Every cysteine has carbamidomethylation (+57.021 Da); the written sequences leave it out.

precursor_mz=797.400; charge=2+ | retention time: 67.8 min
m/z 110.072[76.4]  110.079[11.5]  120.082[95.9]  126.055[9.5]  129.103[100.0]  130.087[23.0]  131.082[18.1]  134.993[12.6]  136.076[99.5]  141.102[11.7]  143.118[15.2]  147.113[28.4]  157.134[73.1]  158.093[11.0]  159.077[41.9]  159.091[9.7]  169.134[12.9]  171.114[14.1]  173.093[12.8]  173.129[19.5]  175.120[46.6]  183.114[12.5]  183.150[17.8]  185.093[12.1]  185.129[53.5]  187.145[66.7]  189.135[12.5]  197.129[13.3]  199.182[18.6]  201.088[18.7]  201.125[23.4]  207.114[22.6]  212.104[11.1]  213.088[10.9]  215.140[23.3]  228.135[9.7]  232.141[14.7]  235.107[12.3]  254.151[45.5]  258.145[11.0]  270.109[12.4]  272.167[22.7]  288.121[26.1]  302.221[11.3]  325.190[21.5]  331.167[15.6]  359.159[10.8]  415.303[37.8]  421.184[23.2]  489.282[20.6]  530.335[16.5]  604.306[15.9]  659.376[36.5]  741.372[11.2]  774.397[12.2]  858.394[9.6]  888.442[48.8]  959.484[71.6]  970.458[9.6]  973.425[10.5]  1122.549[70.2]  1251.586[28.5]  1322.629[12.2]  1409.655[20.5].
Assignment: ALSAEYANDEDIIR[Methyl]
Probability correct: 70%
Close rivals: ALSAEYANDED[Methyl]IIR 5%
The site of the modification is ambiguous.
Neutral mass: 1592.785 Da
Ions assigned, assuming the first:
189.135  y1
302.221  y2
415.303  y3
530.335  y4
659.376  y5
774.397  y6
888.442  y7
959.484  y8
1122.549  y9
1251.586  y10
1322.629  y11
1409.655  y12
185.129  b2
254.151  b3-H2O
325.190  b4-H2O
157.134  a2
270.109  int SAE-H2O
288.121  int SAE
136.076  Imm-Y

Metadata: The study covers Candidatus Kuenenia stuttgartensis and Candidatus Brocadia sapporoensis. The sample: material: enrichment culture biomass. Digestion: trypsin. Instrument used: Q Exactive. Fragmentation used: HCD.